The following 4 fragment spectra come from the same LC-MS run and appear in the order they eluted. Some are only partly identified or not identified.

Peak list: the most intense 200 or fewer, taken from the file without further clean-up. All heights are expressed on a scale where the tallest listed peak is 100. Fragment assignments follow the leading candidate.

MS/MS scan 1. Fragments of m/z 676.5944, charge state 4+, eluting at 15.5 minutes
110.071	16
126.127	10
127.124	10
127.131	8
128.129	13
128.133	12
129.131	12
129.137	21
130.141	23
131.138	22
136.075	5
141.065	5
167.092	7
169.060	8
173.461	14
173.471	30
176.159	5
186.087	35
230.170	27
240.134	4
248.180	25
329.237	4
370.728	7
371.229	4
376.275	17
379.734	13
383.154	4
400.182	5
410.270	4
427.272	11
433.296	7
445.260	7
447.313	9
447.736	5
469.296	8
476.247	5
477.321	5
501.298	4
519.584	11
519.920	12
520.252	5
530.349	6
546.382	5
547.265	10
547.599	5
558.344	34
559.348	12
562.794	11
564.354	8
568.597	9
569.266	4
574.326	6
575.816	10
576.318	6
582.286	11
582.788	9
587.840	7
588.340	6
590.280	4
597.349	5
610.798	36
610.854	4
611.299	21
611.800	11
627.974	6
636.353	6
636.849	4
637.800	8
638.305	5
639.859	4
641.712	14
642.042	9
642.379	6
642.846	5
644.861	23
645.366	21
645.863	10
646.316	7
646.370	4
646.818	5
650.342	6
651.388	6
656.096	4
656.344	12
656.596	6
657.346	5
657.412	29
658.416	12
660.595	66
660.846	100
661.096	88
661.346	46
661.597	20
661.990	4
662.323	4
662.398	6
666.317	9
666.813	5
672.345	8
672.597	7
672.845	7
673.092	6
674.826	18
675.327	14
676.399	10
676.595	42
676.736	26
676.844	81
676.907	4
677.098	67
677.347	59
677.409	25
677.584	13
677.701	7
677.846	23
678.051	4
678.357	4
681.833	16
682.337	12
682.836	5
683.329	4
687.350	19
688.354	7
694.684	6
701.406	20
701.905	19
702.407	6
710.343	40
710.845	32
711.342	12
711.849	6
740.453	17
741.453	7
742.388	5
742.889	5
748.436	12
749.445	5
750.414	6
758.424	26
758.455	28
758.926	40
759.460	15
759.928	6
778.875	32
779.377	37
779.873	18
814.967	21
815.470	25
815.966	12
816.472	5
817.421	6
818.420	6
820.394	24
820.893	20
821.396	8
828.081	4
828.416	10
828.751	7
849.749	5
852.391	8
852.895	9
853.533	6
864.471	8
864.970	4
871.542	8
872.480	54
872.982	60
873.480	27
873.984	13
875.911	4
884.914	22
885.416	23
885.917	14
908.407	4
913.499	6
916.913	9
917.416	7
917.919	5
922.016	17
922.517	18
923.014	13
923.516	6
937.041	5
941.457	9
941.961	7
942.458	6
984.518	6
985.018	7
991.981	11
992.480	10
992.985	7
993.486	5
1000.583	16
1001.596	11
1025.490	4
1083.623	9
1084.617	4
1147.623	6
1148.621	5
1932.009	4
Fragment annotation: 376.275 (y1), 447.736 (y5 2+), 610.798 (y8 2+), 674.826 (y9 2+), 710.343 (y10 2+), 778.875 (y11 2+), 519.584 (y11 3+), 852.391 (y12 2+), 568.597 (y12 3+), 916.913 (y13 2+), 445.260 (b3), 558.344 (b4), 657.412 (b5), 758.455 (b6), 871.542 (b7), 1000.583 (b8), 1147.623 (b9), 642.846 (b10 2+), 742.388 (b12 2+), 666.317 (y9-NH3 2+), 820.394 (y12-CH4SO 2+), 884.914 (y13-CH4SO 2+), 908.407 (y13-NH3 2+), 740.453 (b6-H2O), 853.533 (b7-H2O), 1083.623 (b9-CH4SO), 530.349 (a4), 660.595 (parent-CH4SO 4+), 676.595 (parent 4+), 110.071 (immonium H), 230.170 (cleaved tag), 126.127 (reporter), 127.124 (reporter), 127.131 (reporter), 128.129 (reporter), 128.133 (reporter), 129.131 (reporter), 129.137 (reporter), 130.141 (reporter), 131.138 (reporter), 519.920 (y11 3+ iso1), 520.252 (y11 3+ iso2), 559.348 (b4 iso1), 611.299 (y8 2+ iso1), 611.800 (y8 2+ iso2), 658.416 (b5 iso1), 660.846 (parent-CH4SO 4+ iso1), 661.096 (parent-CH4SO 4+ iso2), 661.346 (parent-CH4SO 4+ iso3), 666.813 (y9-NH3 2+ iso1), 675.327 (y9 2+ iso1), 676.844 (parent 4+ iso1), 677.098 (parent 4+ iso2), 677.347 (parent 4+ iso3), 710.845 (y10 2+ iso1), 711.342 (y10 2+ iso2), 711.849 (y10 2+ iso3), 741.453 (b6-H2O iso1), 742.889 (b12 2+ iso1), 759.460 (b6 iso1), 779.377 (y11 2+ iso1), 779.873 (y11 2+ iso2), 820.893 (y12-CH4SO 2+ iso1), 821.396 (y12-CH4SO 2+ iso2), 852.895 (y12 2+ iso1), 885.416 (y13-CH4SO 2+ iso1), 885.917 (y13-CH4SO 2+ iso2), 917.416 (y13 2+ iso1), 917.919 (y13 2+ iso2), 1084.617 (b9-CH4SO iso1), 1148.621 (b9 iso1)
Peptide candidates: {"(+229.16)-AGSIVTIEM(+15.99)HAQPGD(+57.02)RDC(+57.02)SK(+229.16)": "very low, 35%", "(+229.16)-AGSIVTIEM(+15.99)HAQPGDRD(+57.02)C(+57.02)SK(+229.16)": "very low, 35%"}
Precursor neutral mass: 2702.348 Da

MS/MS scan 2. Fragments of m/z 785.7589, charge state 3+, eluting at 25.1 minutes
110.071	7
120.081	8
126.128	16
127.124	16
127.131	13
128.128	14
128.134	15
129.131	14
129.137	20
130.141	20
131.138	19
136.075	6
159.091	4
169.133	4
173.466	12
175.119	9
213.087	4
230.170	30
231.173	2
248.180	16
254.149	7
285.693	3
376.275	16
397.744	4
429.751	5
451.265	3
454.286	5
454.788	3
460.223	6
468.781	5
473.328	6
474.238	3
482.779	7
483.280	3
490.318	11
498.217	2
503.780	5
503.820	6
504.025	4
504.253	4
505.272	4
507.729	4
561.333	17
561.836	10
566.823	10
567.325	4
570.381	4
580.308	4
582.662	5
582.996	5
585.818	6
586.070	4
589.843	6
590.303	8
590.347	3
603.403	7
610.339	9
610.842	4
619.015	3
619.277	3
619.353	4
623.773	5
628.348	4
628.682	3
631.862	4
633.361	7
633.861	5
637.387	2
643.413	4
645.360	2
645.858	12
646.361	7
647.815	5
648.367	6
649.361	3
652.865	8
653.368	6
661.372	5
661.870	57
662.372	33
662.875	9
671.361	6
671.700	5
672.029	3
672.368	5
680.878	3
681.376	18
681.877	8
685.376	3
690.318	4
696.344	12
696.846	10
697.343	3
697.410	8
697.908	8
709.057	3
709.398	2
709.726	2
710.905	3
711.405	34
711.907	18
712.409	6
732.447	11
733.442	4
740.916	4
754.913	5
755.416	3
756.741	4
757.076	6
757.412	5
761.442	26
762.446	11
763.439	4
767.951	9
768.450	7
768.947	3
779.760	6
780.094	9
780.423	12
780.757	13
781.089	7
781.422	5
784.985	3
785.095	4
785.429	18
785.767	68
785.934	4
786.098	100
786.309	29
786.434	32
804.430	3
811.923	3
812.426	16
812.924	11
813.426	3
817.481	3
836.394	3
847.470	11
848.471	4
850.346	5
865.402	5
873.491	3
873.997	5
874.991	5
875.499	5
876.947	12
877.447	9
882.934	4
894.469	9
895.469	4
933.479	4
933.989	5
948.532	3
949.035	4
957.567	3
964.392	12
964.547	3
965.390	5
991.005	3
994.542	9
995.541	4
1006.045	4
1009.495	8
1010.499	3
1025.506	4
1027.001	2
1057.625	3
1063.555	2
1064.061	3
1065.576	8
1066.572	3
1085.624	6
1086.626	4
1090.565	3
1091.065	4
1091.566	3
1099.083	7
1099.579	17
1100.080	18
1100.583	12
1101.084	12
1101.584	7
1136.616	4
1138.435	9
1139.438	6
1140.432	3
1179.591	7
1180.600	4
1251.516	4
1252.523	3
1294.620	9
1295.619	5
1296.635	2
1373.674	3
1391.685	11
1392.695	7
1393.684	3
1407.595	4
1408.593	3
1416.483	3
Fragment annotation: 376.275 (y1), 490.318 (y2), 603.403 (y3), 732.447 (y4), 847.470 (y5), 994.542 (y6), 1065.576 (y7), 1136.616 (y8), 948.532 (y13 2+), 1006.045 (y14 2+), 460.223 (b2), 817.481 (b3), 964.547 (b4), 482.779 (b4 2+), 566.823 (b6 2+), 610.339 (b7 2+), 645.858 (b8 2+), 681.376 (b9 2+), 754.913 (b10 2+), 812.426 (b11 2+), 876.947 (b12 2+), 933.479 (b13 2+), 779.760 (parent-H2O 3+), 780.094 (parent-NH3 3+), 785.767 (parent 3+), 120.081 (immonium F), 230.170 (cleaved tag), 126.128 (reporter), 127.124 (reporter), 127.131 (reporter), 128.128 (reporter), 128.134 (reporter), 129.131 (reporter), 129.137 (reporter), 130.141 (reporter), 131.138 (reporter), 231.173 (cleaved tag iso1), 483.280 (b4 2+ iso1), 567.325 (b6 2+ iso1), 610.842 (b7 2+ iso1), 646.361 (b8 2+ iso1), 681.877 (b9 2+ iso1), 755.416 (b10 2+ iso1), 780.423 (parent-NH3 3+ iso1), 780.757 (parent-NH3 3+ iso2), 781.089 (parent-NH3 3+ iso3), 786.098 (parent 3+ iso1), 786.434 (parent 3+ iso2), 812.924 (b11 2+ iso1), 813.426 (b11 2+ iso2), 848.471 (y5 iso1), 877.447 (b12 2+ iso1), 933.989 (b13 2+ iso1), 949.035 (y13 2+ iso1), 995.541 (y6 iso1), 1066.572 (y7 iso1)
Peptide candidates: {"(+229.16)-N(+0.98)DK(+229.16)FPASAAFDEINK(+229.16)": "fairly high, 90%"}
Calculated monoisotopic mass: 2354.2727 Da
Precursor mass error: -7.5 ppm
Cleavages seen: 13 of 14
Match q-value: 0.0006
Source protein: Putative lipid transfer protein (CTHT_0052550, G0SDP8)
Precursor neutral mass: 2354.255 Da

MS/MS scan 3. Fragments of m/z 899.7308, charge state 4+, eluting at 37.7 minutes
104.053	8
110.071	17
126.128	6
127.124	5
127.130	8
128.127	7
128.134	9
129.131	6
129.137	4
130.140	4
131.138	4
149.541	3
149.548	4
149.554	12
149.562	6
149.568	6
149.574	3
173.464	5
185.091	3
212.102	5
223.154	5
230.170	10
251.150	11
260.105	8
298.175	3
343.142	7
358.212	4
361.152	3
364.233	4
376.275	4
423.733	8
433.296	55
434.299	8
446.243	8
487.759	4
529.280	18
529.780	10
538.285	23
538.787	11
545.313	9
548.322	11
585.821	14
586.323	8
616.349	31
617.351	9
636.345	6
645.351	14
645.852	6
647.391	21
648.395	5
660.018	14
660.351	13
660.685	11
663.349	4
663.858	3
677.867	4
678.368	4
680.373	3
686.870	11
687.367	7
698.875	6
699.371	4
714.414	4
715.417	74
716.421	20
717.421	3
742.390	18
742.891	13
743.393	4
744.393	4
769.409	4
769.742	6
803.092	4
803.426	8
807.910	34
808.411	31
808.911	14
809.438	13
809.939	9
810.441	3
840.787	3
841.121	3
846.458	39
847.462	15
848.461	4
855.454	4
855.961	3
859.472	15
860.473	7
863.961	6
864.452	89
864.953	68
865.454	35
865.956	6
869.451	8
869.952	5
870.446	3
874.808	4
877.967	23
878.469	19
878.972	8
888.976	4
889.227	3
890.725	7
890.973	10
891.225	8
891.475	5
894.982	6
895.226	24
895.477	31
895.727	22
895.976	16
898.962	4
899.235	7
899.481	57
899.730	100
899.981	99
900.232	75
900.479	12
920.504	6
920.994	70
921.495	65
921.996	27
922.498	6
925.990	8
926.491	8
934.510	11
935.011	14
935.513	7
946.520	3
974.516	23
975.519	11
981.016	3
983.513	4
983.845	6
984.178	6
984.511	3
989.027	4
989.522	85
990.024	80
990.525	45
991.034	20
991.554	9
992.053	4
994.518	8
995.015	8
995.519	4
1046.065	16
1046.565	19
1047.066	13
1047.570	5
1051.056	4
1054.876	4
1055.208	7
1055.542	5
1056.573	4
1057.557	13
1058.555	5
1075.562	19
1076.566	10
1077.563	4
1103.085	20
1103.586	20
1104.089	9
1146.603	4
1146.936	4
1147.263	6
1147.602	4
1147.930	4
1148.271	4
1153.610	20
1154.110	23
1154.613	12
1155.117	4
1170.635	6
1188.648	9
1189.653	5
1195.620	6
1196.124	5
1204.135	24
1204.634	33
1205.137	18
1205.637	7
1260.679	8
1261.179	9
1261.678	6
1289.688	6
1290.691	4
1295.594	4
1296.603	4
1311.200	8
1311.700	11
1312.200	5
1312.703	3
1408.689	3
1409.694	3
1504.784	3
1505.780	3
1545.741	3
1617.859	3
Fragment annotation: 376.275 (y1), 433.296 (y2), 548.322 (y3), 647.391 (y4), 859.472 (y6), 663.349 (y9 2+), 698.875 (y10 2+), 742.390 (y11 2+), 807.910 (y12 2+), 864.452 (y13 2+), 920.994 (y14 2+), 989.522 (y15 2+), 660.018 (y15 3+), 1046.065 (y16 2+), 1103.085 (y17 2+), 1153.610 (y18 2+), 769.409 (y18 3+), 1204.135 (y19 2+), 803.092 (y19 3+), 1260.679 (y20 2+), 840.787 (y20 3+), 1311.200 (y21 2+), 446.243 (b2), 545.313 (b3), 616.349 (b4), 715.417 (b5), 846.458 (b6), 974.516 (b7), 1075.562 (b8), 1188.648 (b9), 1289.688 (b10), 1504.784 (b12), 1617.859 (b13), 877.967 (b14 2+), 934.510 (b15 2+), 1056.573 (b17 2+), 983.513 (b24 3+), 1054.876 (b26 3+), 855.454 (y13-H2O 2+), 981.016 (y15-NH3 2+), 1195.620 (y19-NH3 2+), 1057.557 (b8-H2O), 1170.635 (b9-H2O), 869.451 (b14-NH3 2+), 925.990 (b15-NH3 2+), 946.520 (a7), 1047.570 (a8), 894.982 (parent-H2O 4+), 895.226 (parent-NH3 4+), 899.481 (parent 4+), 223.154 (internal IH-CO), 251.150 (internal IH), 260.105 (internal MQ), 343.142 (internal MQT-H2O), 361.152 (internal MQT), 364.233 (internal IHL), 104.053 (immonium M), 110.071 (immonium H), 230.170 (cleaved tag), 126.128 (reporter), 127.124 (reporter), 127.130 (reporter), 128.127 (reporter), 128.134 (reporter), 129.131 (reporter), 129.137 (reporter), 130.140 (reporter), 131.138 (reporter), 434.299 (y2 iso1), 617.351 (b4 iso1), 648.395 (y4 iso1), 660.351 (y15 3+ iso1), 660.685 (y15 3+ iso2), 699.371 (y10 2+ iso1), 716.421 (b5 iso1), 717.421 (b5 iso2), 742.891 (y11 2+ iso1), 743.393 (y11 2+ iso2), 769.742 (y18 3+ iso1), 803.426 (y19 3+ iso1), 808.411 (y12 2+ iso1), 808.911 (y12 2+ iso2), 841.121 (y20 3+ iso1), 847.462 (b6 iso1), 848.461 (b6 iso2), 855.961 (y13-H2O 2+ iso1), 860.473 (y6 iso1), 864.953 (y13 2+ iso1), 865.454 (y13 2+ iso2), 865.956 (y13 2+ iso3), 869.952 (b14-NH3 2+ iso1), 870.446 (b14-NH3 2+ iso2), 878.469 (b14 2+ iso1), 878.972 (b14 2+ iso2), 895.477 (parent-NH3 4+ iso1), 895.727 (parent-NH3 4+ iso2), 895.976 (parent-NH3 4+ iso3), 899.730 (parent 4+ iso1), 899.981 (parent 4+ iso2), 900.232 (parent 4+ iso3), 921.495 (y14 2+ iso1), 921.996 (y14 2+ iso2), 922.498 (y14 2+ iso3), 926.491 (b15-NH3 2+ iso1), 935.011 (b15 2+ iso1), 935.513 (b15 2+ iso2), 975.519 (b7 iso1), 983.845 (b24 3+ iso1), 984.178 (b24 3+ iso2), 984.511 (b24 3+ iso3), 990.024 (y15 2+ iso1), 990.525 (y15 2+ iso2), 991.034 (y15 2+ iso3), 1046.565 (y16 2+ iso1), 1047.066 (y16 2+ iso2), 1055.208 (b26 3+ iso1), 1055.542 (b26 3+ iso2), 1058.555 (b8-H2O iso1), 1076.566 (b8 iso1), 1077.563 (b8 iso2), 1103.586 (y17 2+ iso1), 1104.089 (y17 2+ iso2), 1154.110 (y18 2+ iso1), 1154.613 (y18 2+ iso2), 1155.117 (y18 2+ iso3), 1189.653 (b9 iso1), 1196.124 (y19-NH3 2+ iso1), 1204.634 (y19 2+ iso1), 1205.137 (y19 2+ iso2), 1205.637 (y19 2+ iso3), 1261.179 (y20 2+ iso1), 1261.678 (y20 2+ iso2), 1290.691 (b10 iso1), 1311.700 (y21 2+ iso1), 1312.200 (y21 2+ iso2), 1312.703 (y21 2+ iso3), 1505.780 (b12 iso1)
Peptide candidates: {"(+229.16)-SEVAVMQTLTTNIHLLMSAFYRPDVN(+0.98)GK(+229.16) picked at isotope +1": "fairly high, 90%"}
Calculated monoisotopic mass: 3593.8992 Da
Cleavages seen: 23 of 27
Source protein: Kynureninase (BNA5, G0S6V5)
Precursor neutral mass: 3594.894 Da (M+1 peak)

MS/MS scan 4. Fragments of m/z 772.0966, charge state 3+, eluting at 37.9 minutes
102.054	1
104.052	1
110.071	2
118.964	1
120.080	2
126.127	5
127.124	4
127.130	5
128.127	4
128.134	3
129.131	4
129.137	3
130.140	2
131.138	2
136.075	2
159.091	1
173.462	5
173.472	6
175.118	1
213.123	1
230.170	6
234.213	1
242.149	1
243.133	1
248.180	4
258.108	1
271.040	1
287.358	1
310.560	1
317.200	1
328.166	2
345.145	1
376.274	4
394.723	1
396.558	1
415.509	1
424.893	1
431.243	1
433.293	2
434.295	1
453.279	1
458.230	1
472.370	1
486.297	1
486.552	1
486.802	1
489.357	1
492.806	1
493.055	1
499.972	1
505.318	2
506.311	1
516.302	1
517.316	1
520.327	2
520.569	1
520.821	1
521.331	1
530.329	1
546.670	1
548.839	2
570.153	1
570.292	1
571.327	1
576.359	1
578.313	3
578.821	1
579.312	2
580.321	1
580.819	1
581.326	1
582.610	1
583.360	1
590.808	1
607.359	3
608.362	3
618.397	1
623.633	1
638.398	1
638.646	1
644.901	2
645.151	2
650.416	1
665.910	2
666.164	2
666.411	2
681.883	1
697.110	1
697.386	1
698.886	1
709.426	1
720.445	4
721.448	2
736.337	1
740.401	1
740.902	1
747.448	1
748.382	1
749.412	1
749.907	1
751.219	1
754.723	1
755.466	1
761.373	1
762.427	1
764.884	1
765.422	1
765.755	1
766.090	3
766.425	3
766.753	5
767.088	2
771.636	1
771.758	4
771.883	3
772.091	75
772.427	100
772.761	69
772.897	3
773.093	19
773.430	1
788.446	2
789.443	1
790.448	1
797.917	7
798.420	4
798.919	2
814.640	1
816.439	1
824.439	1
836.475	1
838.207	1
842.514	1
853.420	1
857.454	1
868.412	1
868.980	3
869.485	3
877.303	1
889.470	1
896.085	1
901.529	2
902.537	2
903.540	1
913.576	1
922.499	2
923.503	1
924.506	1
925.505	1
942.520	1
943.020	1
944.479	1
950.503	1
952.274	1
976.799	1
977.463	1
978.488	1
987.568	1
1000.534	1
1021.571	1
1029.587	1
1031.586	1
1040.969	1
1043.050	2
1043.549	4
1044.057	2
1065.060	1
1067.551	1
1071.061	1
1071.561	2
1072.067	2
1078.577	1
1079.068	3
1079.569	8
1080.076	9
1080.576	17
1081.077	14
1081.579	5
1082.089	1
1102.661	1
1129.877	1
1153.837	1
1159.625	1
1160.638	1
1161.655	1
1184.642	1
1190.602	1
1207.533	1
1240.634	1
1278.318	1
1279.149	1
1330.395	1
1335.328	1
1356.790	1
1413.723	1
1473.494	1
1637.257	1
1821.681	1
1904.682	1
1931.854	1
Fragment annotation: 376.274 (y1), 433.293 (y2), 520.327 (y3), 607.359 (y4), 720.445 (y5), 922.499 (y7), 1021.571 (y8), 1413.723 (y11), 868.980 (y14 2+), 942.520 (y15 2+), 317.200 (b1), 431.243 (b2), 578.313 (b3), 788.446 (b5), 901.529 (b6), 1029.587 (b7), 766.090 (parent-H2O 3+), 772.091 (parent 3+), 120.080 (immonium F), 230.170 (cleaved tag), 126.127 (reporter), 127.124 (reporter), 127.130 (reporter), 128.127 (reporter), 128.134 (reporter), 129.131 (reporter), 129.137 (reporter), 130.140 (reporter), 131.138 (reporter), 434.295 (y2 iso1), 521.331 (y3 iso1), 579.312 (b3 iso1), 580.321 (b3 iso2), 721.448 (y5 iso1), 766.425 (parent-H2O 3+ iso1), 766.753 (parent-H2O 3+ iso2), 767.088 (parent-H2O 3+ iso3), 772.427 (parent 3+ iso1), 772.761 (parent 3+ iso2), 773.093 (parent 3+ iso3), 789.443 (b5 iso1), 790.448 (b5 iso2), 869.485 (y14 2+ iso1), 902.537 (b6 iso1), 903.540 (b6 iso2), 923.503 (y7 iso1), 924.506 (y7 iso2), 925.505 (y7 iso3), 943.020 (y15 2+ iso1)
Peptide candidates: {"(+229.16)-SNFPLLQEIVSDLSSGK(+229.16) with a sodium ion in place of a proton (+21.982 Da) (unlocalised)": "fairly high, 90%"}
Source protein: Long-chain fatty-acid-CoA ligase-like protein (CTHT_0014850, G0S1U5)
Precursor neutral mass: 2313.268 Da

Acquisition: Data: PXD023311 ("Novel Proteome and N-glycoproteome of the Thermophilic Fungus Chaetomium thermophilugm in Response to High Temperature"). Derived from Thermochaetoides thermophila. Experimental condition: strain: CGMCC 3.17990; material: mycelium; medium: CCM medium; time: 3 days growth; temperature: 30, 50 and 55 °C mixed in one TMT set; fraction: 15. Enzyme used for proteolysis: trypsin. Precursors were fragmented using HCD; instrument: Q Exactive Plus.